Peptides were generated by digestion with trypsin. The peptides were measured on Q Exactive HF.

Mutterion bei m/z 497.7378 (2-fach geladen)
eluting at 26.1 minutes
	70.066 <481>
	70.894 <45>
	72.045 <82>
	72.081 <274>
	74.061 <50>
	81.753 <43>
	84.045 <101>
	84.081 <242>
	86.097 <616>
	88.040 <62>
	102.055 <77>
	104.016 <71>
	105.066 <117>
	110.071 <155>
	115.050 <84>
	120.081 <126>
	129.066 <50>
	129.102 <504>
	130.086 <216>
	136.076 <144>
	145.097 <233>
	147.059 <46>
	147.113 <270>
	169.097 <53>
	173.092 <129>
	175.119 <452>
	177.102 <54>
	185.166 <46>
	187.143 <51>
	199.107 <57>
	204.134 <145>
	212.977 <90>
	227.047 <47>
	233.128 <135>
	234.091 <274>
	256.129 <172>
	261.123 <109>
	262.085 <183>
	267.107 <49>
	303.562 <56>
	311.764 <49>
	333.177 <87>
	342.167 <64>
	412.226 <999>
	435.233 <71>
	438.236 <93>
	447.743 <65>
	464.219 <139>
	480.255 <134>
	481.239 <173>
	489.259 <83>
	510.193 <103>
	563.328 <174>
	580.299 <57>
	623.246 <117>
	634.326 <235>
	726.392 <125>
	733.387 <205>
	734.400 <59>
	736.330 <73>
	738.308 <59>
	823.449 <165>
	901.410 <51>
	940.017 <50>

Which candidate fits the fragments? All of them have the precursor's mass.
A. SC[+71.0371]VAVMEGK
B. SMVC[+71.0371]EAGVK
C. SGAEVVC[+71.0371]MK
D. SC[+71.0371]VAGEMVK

SC[+71.0371]VAVMEGK, candidate A.

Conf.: firm
Interpreted peaks: 147.113 = y1, 204.134 = y2, 333.177 = y3, 464.219 = y4, 634.326 = y6, 733.387 = y7, 262.085 = b2, 129.102 = y1-H2O, 130.086 = y1-NH3, 234.091 = a2, 72.081 = imm V, 84.045 = imm E-H2O, 84.081 = imm K-NH3, 102.055 = imm E